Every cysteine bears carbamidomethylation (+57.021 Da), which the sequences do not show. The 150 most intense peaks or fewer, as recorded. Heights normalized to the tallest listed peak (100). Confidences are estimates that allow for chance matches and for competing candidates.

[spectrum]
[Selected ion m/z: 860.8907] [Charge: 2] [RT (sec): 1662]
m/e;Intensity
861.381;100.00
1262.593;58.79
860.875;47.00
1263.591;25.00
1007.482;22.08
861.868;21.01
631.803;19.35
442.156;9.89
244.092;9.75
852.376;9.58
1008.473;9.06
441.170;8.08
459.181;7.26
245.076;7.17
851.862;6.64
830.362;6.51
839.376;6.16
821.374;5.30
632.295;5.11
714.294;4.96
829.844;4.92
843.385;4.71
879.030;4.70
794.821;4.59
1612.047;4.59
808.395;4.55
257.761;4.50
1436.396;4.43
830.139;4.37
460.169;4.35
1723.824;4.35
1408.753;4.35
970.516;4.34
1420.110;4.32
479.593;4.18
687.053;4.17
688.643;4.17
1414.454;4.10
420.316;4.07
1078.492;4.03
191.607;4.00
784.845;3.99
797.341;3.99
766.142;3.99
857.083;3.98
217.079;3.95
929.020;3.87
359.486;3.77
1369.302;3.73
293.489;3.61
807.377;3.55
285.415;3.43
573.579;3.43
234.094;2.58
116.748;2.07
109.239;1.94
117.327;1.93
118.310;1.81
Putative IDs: {"DQSQPSAPLEDQSYR": "highly likely, 90%"}
Mods: none | Molecular formula: C71H109N21O29 | Calculated mass: 1719.7700 Da | Mass error: -1.8 ppm | Share of listed intensity explained: 35%
Fragment matches: 217.079 [int ED-CO], 244.092 [b2], 245.076 [int ED], 441.170 [b4-H2O], 442.156 [b4-NH3], 459.181 [b4], 460.169 [int EDQS], 631.803 [y11++], 797.341 [y6], 852.376 [precursor-NH3++], 1007.482 [y8], 1262.593 [y11], 1263.591 [y11 isotope]

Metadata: Sample details: run type: standard. Fragment ions were generated by HCD. Origin: chemical peptide synthesis.